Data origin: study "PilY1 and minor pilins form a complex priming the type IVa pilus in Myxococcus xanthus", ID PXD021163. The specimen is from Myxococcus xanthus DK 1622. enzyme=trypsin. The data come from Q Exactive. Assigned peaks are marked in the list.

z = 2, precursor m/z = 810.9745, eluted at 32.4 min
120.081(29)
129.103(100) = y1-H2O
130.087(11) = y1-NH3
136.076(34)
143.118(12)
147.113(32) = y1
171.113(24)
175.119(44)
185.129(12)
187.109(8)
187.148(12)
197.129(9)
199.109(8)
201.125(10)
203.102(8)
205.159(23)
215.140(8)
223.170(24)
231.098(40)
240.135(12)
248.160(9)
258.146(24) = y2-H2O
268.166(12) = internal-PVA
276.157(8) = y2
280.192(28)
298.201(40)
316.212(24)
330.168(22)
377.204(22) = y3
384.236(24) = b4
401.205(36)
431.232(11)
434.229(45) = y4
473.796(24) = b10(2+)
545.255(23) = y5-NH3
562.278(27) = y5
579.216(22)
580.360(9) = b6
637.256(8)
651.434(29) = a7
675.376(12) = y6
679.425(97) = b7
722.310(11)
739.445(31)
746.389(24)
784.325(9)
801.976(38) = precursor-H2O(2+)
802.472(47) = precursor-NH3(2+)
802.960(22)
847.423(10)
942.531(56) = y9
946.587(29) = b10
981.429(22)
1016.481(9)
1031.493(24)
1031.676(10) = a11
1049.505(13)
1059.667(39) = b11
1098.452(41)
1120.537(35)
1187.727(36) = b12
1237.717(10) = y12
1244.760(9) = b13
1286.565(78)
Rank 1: RAGVPVVPVALQGTEK, 99%
Modified residues: none
Molecular formula: C72H125N21O21
From protein: Acyltransferase domain protein (MXAN_6017, Q1CZM1)
Location: 148-163
Order taken from the database: R1-V4, P5-V6, P8-A10